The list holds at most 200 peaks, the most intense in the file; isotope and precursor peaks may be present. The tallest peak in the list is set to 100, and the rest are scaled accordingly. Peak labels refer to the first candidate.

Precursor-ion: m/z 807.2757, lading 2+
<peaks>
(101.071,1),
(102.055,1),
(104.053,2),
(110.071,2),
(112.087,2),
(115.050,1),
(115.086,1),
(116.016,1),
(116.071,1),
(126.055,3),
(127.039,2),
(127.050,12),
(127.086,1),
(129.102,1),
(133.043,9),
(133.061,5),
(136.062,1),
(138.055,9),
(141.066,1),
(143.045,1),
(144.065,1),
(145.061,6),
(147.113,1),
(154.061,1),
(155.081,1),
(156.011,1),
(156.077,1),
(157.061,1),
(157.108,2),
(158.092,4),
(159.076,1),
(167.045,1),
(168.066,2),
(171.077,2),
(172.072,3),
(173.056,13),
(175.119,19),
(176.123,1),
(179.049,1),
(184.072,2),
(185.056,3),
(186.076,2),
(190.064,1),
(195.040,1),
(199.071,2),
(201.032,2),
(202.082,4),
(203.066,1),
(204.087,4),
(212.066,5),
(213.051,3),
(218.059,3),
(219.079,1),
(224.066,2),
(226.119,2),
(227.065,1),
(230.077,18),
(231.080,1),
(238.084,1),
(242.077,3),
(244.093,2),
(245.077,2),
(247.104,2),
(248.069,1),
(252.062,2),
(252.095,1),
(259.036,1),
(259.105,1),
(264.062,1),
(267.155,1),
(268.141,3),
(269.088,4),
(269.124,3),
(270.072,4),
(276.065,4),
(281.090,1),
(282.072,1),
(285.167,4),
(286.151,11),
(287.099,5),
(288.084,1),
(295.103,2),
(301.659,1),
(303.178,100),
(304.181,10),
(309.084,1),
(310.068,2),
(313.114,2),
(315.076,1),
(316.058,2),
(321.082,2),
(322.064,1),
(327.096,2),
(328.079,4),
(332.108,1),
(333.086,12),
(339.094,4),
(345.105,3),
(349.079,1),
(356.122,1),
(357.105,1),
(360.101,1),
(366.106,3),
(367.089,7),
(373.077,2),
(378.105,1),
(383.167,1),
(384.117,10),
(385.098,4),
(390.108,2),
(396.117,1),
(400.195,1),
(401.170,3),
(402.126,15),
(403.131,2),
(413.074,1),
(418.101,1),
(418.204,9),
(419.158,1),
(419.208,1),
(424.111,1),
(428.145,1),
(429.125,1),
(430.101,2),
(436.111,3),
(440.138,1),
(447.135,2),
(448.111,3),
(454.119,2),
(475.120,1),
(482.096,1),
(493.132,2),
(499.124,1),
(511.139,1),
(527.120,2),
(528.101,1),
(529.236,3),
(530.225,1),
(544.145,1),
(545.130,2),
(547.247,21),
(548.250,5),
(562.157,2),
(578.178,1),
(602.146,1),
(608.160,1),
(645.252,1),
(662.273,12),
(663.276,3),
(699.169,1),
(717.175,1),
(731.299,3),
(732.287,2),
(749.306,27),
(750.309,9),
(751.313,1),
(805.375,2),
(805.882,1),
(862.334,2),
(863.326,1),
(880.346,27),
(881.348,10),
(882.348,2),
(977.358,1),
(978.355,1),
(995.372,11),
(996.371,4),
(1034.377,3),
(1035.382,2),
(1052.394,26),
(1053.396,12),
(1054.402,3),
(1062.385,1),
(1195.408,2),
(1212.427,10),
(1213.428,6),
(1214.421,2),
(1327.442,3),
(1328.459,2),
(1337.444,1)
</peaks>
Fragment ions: 175.12 = y1, 303.18 = y2, 418.20 = y3, 547.25 = y4, 662.27 = y5, 749.31 = y6, 880.35 = y7, 995.37 = y8, 1052.39 = y9, 1212.43 = y10, 1327.44 = y11, 173.06 = b2, 287.10 = b3, 402.13 = b4, 562.16 = b5, 157.11 = y1-H2O, 158.09 = y1-NH3, 285.17 = y2-H2O, 286.15 = y2-NH3, 400.20 = y3-H2O, 529.24 = y4-H2O, 530.23 = y4-NH3, 645.25 = y5-NH3, 731.30 = y6-H2O, 732.29 = y6-NH3, 862.33 = y7-H2O, 863.33 = y7-NH3, 977.36 = y8-H2O, 978.36 = y8-NH3, 1034.38 = y9-H2O, 1195.41 = y10-NH3, 269.09 = b3-H2O, 270.07 = b3-NH3, 384.12 = b4-H2O, 385.10 = b4-NH3, 544.15 = b5-H2O, 545.13 = b5-NH3, 602.15 = b6-NH3, 717.18 = b7-NH3, 145.06 = a2, 259.11 = a3, 185.06 = SD-H2O internal, 190.06 = C[Carbamidomethyl]G-CO internal, 202.08 = DN-CO internal, 203.07 = SD internal, 218.06 = C[Carbamidomethyl]G internal, 219.08 = MS internal, 227.07 = DE-H2O internal, 230.08 = DN internal, 244.09 = DQ internal, 245.08 = DE internal, 248.07 = DC[Carbamidomethyl]-CO internal, 276.07 = DC[Carbamidomethyl] internal, 332.11 = SDE internal, 333.09 = DC[Carbamidomethyl]G internal, 345.11 = DND internal, 360.10 = DED internal, 390.11 = NDC[Carbamidomethyl] internal, 447.14 = SDED internal, 448.11 = DC[Carbamidomethyl]GD internal, 101.07 = Q immonium, 102.06 = E immonium, 104.05 = M immonium, 112.09 = R-NH3 immonium, 133.04 = C(cam) immonium, 176.12 = y1 13C, 231.08 = DN internal 13C, 304.18 = y2 13C, 403.13 = b4 13C, 419.21 = y3 13C, 548.25 = y4 13C, 663.28 = y5 13C, 750.31 = y6 13C, 751.31 = y6 13C2, 881.35 = y7 13C, 882.35 = y7 13C2, 996.37 = y8 13C, 1035.38 = y9-H2O 13C, 1053.40 = y9 13C, 1054.40 = y9 13C2, 1213.43 = y10 13C, 1214.42 = y10 13C2
Top candidate: GDNDC[Carbamidomethyl]GDMSDEDQR
Probability correct: 99%
Modified residues: carbamidomethylation on C5; Precursor mass error: +0.2 ppm; Intensity explained: 74%; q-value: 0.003; Protein match: Low-density lipoprotein receptor-related protein 2 (Lrp2, A2ARV4); Neutral mass: 1612.537 Da; Cleavage: one end was not made by the enzyme

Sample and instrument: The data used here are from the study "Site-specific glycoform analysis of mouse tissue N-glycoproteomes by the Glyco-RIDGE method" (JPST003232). Sample origin: Mus musculus. Recorded for this sample: material: kidney. The digestion used trypsin. Mass spectrometer used: LTQ Orbitrap Velos.